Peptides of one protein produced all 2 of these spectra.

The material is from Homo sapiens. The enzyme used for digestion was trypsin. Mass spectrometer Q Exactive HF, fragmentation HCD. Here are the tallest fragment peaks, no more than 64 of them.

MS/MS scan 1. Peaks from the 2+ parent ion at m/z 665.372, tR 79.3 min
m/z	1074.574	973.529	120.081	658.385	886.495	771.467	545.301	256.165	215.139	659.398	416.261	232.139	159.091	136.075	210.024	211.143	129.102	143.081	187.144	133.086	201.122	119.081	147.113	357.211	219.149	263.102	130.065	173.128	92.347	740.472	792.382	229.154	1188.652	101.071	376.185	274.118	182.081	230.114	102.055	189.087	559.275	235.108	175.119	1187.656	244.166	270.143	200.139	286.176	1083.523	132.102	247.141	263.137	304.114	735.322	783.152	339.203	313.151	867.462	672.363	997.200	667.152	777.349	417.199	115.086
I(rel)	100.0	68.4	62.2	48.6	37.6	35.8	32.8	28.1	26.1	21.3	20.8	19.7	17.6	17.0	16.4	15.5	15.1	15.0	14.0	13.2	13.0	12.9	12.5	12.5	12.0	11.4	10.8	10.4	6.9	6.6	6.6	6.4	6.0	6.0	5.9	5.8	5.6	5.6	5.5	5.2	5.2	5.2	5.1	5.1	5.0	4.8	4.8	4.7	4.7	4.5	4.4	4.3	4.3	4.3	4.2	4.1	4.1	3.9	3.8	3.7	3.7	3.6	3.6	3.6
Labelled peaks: y1+ (175.119) | y2+ (232.139) | y4+ (416.261) | y5+ (545.301) | y6+ (658.385) | y7+ (771.467) | y8+ (886.495) | y9+ (973.529) | y10+ (1074.574) | y11+ (1187.656) | b2+ (143.081) | b3+ (256.165) | b4+ (357.211) | b6+ (559.275) | b4-H2O+ (339.203) | a2+ (115.086) | internal IT-CO (187.144) | internal TS (189.087) | internal IT (215.139) | internal AIT (286.176) | internal TSD (304.114) | internal ITSD (417.199) | Imm-E (102.055) | y11+ M+1 (1188.652)
Sequence: AAITSDILEALGR 99%

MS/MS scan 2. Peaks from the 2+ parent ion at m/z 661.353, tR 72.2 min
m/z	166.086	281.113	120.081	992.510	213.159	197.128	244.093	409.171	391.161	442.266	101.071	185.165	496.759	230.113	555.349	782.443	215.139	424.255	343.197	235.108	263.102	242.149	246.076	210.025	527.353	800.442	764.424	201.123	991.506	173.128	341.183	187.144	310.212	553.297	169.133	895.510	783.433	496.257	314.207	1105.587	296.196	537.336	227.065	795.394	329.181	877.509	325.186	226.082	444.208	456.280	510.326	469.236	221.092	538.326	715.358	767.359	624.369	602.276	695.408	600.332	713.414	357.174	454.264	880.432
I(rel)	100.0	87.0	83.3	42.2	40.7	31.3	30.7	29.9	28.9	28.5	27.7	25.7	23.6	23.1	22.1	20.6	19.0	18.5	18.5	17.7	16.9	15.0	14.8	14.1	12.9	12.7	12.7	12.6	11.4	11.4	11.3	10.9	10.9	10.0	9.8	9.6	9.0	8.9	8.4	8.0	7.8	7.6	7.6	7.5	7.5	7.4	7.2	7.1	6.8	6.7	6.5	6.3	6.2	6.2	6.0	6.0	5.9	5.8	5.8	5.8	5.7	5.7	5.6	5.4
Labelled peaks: y1+ (166.086) | y2+ (281.113) | y3+ (409.171) | y7+ (767.359) | y8+ (880.432) | b2+ (213.159) | b3+ (314.207) | b4+ (442.266) | b5+ (555.349) | b7+ (713.414) | b8+ (800.442) | y2-H2O+ (263.102) | y3-H2O+ (391.161) | b3-H2O+ (296.196) | b4-H2O+ (424.255) | b5-H2O+ (537.336) | b5-NH3+ (538.326) | b7-H2O+ (695.408) | b8-H2O+ (782.443) | a2+ (185.165) | a5+ (527.353) | internal SI-CO (173.128) | internal LT-CO (187.144) | internal LT-H2O (197.128) | internal SI (201.123) | internal LT (215.139) | internal TQ (230.113) | internal QI (242.149) | internal QD (244.093) | internal LTQ-H2O (325.186) | internal SIQ (329.181) | internal LTQ (343.197) | internal IQD (357.174) | internal SIQD (444.208) | internal LTQI (456.280) | Imm-Q (101.071) | Imm-F (120.081)
Sequence: VLTQIGTSIQDF 99%

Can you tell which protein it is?
Periostin (POSTN, Q15063).

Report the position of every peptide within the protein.
VLTQIGTSIQDF (229-240), AAITSDILEALGR (253-265).

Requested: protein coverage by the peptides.
25/836 residues (3%).